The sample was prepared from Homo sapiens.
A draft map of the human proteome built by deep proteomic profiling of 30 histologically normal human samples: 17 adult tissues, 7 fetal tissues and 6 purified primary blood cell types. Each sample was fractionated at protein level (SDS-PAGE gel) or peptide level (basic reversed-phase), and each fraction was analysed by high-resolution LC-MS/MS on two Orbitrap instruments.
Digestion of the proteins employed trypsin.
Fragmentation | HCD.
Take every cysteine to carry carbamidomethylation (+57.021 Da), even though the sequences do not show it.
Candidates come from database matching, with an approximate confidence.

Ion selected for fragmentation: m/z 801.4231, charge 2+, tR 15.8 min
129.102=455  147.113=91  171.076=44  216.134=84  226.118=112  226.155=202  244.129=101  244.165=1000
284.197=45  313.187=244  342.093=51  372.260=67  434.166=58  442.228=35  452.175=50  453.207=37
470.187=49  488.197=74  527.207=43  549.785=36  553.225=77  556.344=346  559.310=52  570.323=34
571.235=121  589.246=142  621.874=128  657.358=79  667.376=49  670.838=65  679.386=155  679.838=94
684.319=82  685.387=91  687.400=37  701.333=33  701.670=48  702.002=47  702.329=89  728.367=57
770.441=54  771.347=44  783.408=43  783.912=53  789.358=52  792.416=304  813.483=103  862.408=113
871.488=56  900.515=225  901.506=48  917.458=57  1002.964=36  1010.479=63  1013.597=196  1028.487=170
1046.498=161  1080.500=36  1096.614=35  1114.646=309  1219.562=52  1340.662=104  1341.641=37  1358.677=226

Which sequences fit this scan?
{"EDDKTLSKEPSKPK": 0.99}

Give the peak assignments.
129.102 -> y1-H2O, 147.113 -> y1, 216.134 -> int(SK), 226.155 -> y2-H2O, 244.129 -> int(DK), 244.165 -> y2, 313.187 -> int(PSK), 342.093 -> b3-H2O, 372.260 -> y3, 442.228 -> int(SKEP), 470.187 -> b4-H2O, 488.197 -> b4, 556.344 -> y5, 571.235 -> b5-H2O, 589.246 -> b5, 621.874 -> y11++, 667.376 -> y6-H2O, 670.838 -> b12-H2O++, 679.386 -> y12++, 679.838 -> b12++, 684.319 -> b6-H2O, 685.387 -> y6, 702.329 -> b6, 728.367 -> b13++, 771.347 -> b7-H2O, 789.358 -> b7, 792.416 -> prec-H2O++, 813.483 -> y7, 900.515 -> y8, 917.458 -> b8, 1013.597 -> y9, 1028.487 -> b9-H2O, 1046.498 -> b9, 1114.646 -> y10, 1340.662 -> b12-H2O, 1341.641 -> b12-NH3, 1358.677 -> b12

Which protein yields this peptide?
Neurofilament heavy polypeptide (NEFH, P12036), residues 977 to 990.

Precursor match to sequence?
Theoretical m/z 801.4227; mass error +0.5 ppm.

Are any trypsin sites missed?
No cut occurred after K4 and K8, so the count is 2.

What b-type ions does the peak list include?
b4, b5, b6, b7, b8, b9, b12 and b13.